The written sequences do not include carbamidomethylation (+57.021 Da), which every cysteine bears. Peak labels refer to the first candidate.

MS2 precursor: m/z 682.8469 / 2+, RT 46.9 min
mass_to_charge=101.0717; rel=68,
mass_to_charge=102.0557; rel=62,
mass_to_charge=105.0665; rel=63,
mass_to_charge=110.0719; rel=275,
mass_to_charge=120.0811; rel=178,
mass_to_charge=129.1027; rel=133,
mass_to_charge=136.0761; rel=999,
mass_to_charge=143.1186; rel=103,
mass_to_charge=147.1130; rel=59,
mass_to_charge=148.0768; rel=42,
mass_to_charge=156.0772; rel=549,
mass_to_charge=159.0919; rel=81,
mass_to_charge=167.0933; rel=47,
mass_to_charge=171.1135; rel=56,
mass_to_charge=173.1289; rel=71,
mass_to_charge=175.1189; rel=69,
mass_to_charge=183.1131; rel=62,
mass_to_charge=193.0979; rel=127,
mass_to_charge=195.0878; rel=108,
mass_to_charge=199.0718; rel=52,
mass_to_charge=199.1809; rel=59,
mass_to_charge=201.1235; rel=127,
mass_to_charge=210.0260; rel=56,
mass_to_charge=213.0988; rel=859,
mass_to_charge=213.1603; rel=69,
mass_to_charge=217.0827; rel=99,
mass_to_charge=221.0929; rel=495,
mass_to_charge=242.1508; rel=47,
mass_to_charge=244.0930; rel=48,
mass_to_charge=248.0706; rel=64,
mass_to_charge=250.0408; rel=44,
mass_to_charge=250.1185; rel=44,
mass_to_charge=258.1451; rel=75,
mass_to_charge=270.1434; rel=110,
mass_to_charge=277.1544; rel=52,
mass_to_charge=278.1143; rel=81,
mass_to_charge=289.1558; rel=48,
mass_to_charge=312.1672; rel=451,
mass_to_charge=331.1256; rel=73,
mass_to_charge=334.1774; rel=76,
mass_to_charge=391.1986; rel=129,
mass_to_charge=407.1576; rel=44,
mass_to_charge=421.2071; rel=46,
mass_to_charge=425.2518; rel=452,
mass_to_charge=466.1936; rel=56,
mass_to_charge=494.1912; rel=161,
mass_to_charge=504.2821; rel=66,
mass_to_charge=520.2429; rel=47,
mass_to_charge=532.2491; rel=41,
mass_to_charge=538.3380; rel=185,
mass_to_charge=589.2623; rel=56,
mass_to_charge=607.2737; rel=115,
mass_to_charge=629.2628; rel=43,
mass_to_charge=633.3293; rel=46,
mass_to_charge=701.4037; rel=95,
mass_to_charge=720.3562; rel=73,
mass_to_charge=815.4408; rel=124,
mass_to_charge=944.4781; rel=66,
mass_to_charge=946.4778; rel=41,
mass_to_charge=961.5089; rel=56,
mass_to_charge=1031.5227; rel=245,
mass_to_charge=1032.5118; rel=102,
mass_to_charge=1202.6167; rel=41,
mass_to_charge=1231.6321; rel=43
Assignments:
- 156.0772: y1
- 213.0988: y2
- 312.1672: y3
- 425.2518: y4
- 538.3380: y5
- 701.4037: y6
- 815.4408: y7
- 944.4781: y8
- 1031.5227: y9
- 221.0929: b2
- 334.1774: b3
- 421.2071: b4
- 195.0878: y2-H2O
- 532.2491: b5-H2O
- 193.0979: a2
- 143.1186: int(GL-CO)
- 171.1135: int(GL)
- 173.1289: int(LS-CO)
- 183.1131: int(LS-H2O)
- 199.0718: int(SE-H2O)
- 201.1235: int(LS)
- 213.1603: int(LV)
- 217.0827: int(SE)
- 244.0930: int(EN)
- 250.1185: int(NY-CO)
- 258.1451: int(GLS)
- 277.1544: int(YI)
- 278.1143: int(NY)
- 331.1256: int(SEN)
- 391.1986: int(NYI)
- 407.1576: int(ENY)
- 494.1912: int(SENY)
- 504.2821: int(NYIL)
- 520.2429: int(ENYI)
- 102.0557: Imm-E
- 110.0719: Imm-H
- 136.0761: Imm-Y
What it could be:
1. YGLSENYILVGH: 99%
Modifications: none; Elemental formula: C63H93N15O19; Calculated monoisotopic mass: 1363.6772 Da; Precursor mass error: +1.5 ppm; Share of listed intensity explained: 79%; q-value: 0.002; From protein: Kynurenine formamidase (FUG_LOCUS122243, A0A2H3HJ53); Protein positions: 123-134; Species: Gibberella zeae; Termini: one end was not made by the enzyme; Order not shown by the fragments: Y1-G2

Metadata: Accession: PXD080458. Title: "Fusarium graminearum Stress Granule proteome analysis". Organism of origin: Fusarium graminearum. Conditions of this sample: extract: stress granule-enriched fraction. For digestion, trypsin was used. Which instrument? Q Exactive.